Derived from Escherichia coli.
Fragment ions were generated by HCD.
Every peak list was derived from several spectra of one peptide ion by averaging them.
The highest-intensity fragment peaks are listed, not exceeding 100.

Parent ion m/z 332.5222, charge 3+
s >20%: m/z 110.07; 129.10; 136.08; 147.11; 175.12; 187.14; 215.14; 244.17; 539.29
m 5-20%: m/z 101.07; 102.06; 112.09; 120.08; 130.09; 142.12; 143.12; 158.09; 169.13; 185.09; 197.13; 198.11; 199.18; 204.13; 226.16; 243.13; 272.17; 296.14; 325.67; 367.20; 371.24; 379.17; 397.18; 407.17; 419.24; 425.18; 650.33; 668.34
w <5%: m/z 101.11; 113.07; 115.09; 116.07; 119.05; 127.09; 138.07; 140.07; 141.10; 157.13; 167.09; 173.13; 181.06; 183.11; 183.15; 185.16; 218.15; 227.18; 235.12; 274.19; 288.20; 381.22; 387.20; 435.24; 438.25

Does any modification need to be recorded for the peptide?
None.

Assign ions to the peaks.
147.11 y1 +K | 244.17 y2 +P | 381.22 y3 +H | 438.25 y4 +G | 539.29 y5 +T | 668.34 y6 +E | 215.14 b2 +TL | 129.10 y1-H2O | 130.09 y1-NH3 | 226.16 y2-H2O | 650.33 y6-H2O | 325.67 y6-H2O^2 | 197.13 b2-H2O | 187.14 a2 | 199.18 int LI-CO | 227.18 int LI | 235.12 int HP | 243.13 int IE | 296.14 int TGH | 425.18 int ETGH | 101.11 imm. K | 102.06 imm. E | 110.07 imm. H

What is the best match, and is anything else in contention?
  TLIETGHPK	99%

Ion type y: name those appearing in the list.
y1, y2, y3, y4, y5 and y6.

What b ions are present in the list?
b2.

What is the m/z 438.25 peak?
m/z 438.25, ion y4, the last 4 residues (GHPK), charge 1+.